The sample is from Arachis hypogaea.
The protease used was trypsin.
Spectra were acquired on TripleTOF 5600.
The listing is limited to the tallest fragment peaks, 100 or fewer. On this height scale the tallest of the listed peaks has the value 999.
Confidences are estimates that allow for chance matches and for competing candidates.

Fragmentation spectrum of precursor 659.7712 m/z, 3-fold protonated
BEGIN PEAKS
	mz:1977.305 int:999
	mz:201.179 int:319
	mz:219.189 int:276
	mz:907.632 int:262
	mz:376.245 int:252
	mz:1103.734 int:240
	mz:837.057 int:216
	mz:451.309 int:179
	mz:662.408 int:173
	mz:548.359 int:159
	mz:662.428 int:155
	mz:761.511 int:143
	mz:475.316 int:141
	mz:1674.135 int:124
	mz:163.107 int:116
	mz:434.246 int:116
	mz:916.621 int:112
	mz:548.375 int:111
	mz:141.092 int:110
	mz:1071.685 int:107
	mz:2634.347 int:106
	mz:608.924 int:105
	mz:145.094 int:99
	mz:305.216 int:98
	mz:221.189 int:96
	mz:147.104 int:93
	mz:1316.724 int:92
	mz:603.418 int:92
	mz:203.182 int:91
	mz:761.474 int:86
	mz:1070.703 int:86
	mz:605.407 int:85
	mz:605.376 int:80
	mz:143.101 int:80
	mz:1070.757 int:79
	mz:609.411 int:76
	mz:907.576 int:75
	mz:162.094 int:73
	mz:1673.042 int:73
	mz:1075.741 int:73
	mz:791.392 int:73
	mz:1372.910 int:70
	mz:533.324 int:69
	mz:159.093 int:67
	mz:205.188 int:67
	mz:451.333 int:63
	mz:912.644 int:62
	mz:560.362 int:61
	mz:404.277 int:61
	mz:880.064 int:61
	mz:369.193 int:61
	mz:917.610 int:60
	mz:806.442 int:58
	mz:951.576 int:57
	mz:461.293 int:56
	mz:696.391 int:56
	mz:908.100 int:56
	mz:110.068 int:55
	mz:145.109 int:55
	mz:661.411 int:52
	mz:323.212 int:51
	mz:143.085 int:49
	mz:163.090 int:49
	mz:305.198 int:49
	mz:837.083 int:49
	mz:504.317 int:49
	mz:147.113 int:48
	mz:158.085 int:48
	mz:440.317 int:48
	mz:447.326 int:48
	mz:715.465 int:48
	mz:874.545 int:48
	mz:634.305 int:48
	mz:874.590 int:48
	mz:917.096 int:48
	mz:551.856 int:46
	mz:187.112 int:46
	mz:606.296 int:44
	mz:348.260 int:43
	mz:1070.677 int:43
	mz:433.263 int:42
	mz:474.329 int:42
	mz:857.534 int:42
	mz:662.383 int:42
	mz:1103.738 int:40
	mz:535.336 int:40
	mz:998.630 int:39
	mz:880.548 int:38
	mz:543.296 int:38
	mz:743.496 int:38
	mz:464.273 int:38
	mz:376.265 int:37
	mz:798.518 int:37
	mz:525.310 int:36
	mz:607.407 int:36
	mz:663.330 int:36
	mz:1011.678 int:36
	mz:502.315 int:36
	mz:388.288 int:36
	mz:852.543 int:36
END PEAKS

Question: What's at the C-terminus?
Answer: Lysine (K)

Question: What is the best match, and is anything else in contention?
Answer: (+304.21)-AVK(+304.21)PVIVGGPK(+304.21)
Reliability: high
Close rivals: (+304.21)-AVK(+304.21)PVLVGGPK(+304.21) (very low)

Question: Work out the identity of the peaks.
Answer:
| m/z | ion |
|---|---|
| 907.632 | b3+ |
| 376.245 | b1+ |
| 662.408 | y4+ |
| 475.316 | b2+ |
| 548.375 | y2+ |
| 608.924 | b6++ |
| 761.474 | y5+ |
| 1075.741 | a5+ |
| 1372.910 | b8+ |
| 447.326 | a2+ |
| 715.465 | b9++ |
| 348.260 | a1+ |
| 1070.677 | y8+ |
| 857.534 | y6-NH3+ |
| 1103.738 | b5+ |
| 743.496 | y9-NH3++ |

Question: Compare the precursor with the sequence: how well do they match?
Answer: The calculated m/z comes out at 659.7711, for an error of +0.2 ppm.

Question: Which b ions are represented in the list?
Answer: b1, b2, b3, b5, b6, b8 and b9.